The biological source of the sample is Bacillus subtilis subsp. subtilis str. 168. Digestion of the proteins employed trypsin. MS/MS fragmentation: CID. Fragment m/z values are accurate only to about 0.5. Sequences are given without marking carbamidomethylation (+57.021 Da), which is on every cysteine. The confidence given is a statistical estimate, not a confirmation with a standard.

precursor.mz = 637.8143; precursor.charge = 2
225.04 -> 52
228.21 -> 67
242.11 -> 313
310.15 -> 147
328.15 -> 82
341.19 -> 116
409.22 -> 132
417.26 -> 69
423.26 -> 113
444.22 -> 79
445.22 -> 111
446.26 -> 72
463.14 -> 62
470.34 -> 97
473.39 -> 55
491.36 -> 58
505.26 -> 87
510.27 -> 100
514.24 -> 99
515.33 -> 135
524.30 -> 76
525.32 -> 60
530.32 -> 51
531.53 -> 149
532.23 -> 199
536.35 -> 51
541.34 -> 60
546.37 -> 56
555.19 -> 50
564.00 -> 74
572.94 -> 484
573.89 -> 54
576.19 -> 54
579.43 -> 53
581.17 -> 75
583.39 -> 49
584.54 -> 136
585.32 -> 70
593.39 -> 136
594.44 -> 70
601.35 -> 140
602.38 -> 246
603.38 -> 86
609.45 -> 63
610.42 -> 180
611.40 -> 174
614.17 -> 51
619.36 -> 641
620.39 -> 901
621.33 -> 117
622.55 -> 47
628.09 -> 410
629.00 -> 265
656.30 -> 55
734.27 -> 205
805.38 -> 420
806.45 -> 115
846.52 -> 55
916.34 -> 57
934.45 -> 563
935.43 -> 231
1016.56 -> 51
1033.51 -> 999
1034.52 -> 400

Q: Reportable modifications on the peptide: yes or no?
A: Nope.

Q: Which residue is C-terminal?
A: Lysine (K).

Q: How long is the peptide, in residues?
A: The peptide is 11 residues long.

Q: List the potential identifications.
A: LQVEADNEQTK
Confidence in the match: firm

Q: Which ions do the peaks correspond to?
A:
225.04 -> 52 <b2-NH3>
228.21 -> 67 <n/a>
242.11 -> 313 <b2>
310.15 -> 147 <y5++>
328.15 -> 82 <n/a>
341.19 -> 116 <b3>
409.22 -> 132 <n/a>
417.26 -> 69 <n/a>
423.26 -> 113 <n/a>
444.22 -> 79 <n/a>
445.22 -> 111 <n/a>
446.26 -> 72 <n/a>
463.14 -> 62 <n/a>
470.34 -> 97 <b4>
473.39 -> 55 <n/a>
491.36 -> 58 <n/a>
505.26 -> 87 <y4>
510.27 -> 100 <n/a>
514.24 -> 99 <n/a>
515.33 -> 135 <n/a>
524.30 -> 76 <b5-NH3>
525.32 -> 60 <n/a>
530.32 -> 51 <n/a>
531.53 -> 149 <n/a>
532.23 -> 199 <n/a>
536.35 -> 51 <n/a>
541.34 -> 60 <b5>
546.37 -> 56 <n/a>
555.19 -> 50 <n/a>
564.00 -> 74 <n/a>
572.94 -> 484 <n/a>
573.89 -> 54 <n/a>
576.19 -> 54 <n/a>
579.43 -> 53 <n/a>
581.17 -> 75 <n/a>
583.39 -> 49 <n/a>
584.54 -> 136 <n/a>
585.32 -> 70 <n/a>
593.39 -> 136 <n/a>
594.44 -> 70 <n/a>
601.35 -> 140 <y5-H2O>
602.38 -> 246 <y5-NH3>
603.38 -> 86 <y5-NH3 13C>
609.45 -> 63 <n/a>
610.42 -> 180 <n/a>
611.40 -> 174 <n/a>
614.17 -> 51 <n/a>
619.36 -> 641 <y5>
620.39 -> 901 <n/a>
621.33 -> 117 <n/a>
622.55 -> 47 <n/a>
628.09 -> 410 <n/a>
629.00 -> 265 <n/a>
656.30 -> 55 <b6>
734.27 -> 205 <y6>
805.38 -> 420 <y7>
806.45 -> 115 <y7 13C>
846.52 -> 55 <n/a>
916.34 -> 57 <y8-H2O>
934.45 -> 563 <y8>
935.43 -> 231 <y8 13C>
1016.56 -> 51 <y9-NH3>
1033.51 -> 999 <y9>
1034.52 -> 400 <y9 13C>